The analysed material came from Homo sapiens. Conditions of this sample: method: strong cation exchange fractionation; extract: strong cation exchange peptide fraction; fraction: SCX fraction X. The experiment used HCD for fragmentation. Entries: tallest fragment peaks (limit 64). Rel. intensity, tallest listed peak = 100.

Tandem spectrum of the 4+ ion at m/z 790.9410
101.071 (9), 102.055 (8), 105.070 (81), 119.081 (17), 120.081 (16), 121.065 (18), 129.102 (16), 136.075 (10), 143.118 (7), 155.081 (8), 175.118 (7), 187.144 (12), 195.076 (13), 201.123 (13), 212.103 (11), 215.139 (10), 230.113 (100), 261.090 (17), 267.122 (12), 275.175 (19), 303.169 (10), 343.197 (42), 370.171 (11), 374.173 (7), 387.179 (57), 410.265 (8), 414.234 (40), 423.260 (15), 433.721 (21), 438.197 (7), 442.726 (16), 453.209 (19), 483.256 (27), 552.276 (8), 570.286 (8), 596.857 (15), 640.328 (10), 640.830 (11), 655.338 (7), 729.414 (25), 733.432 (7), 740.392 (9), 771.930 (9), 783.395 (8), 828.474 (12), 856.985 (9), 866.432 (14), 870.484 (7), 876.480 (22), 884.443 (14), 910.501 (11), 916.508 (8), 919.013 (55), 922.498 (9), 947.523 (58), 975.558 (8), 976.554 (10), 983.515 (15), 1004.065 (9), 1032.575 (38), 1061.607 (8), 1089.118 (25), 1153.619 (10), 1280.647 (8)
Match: TQIAPGSQTVLGIGPGPADLIDKVTGHLKLY as its M+1 isotope
Certainty: high, 90%
Mods: none
Monoisotopic mass: 3158.7339 Da
Share of listed intensity explained: 47%
From protein: Peptidyl-tRNA hydrolase 2, mitochondrial (PTRH2, Q9Y3E5)
Location: 149-179
Taxon: Homo sapiens
Assignments: 423.260 is y3, 870.484 is y16++, 919.013 is y17++, 947.523 is y18++, 1004.065 is y19++, 1032.575 is y20++, 1089.118 is y21++, 230.113 is b2, 343.197 is b3, 414.234 is b4, 655.338 is b7, 783.395 is b8, 884.443 is b9, 983.515 is b10, 1153.619 is b12, 910.501 is y17-NH3++, 212.103 is b2-H2O, 866.432 is b9-H2O, 155.081 is int PG, 201.123 is int TV, 370.171 is int PGSQ, 438.197 is int PGPAD, 570.286 is int PGSQTV, 101.071 is immonium Q, 136.075 is immonium Y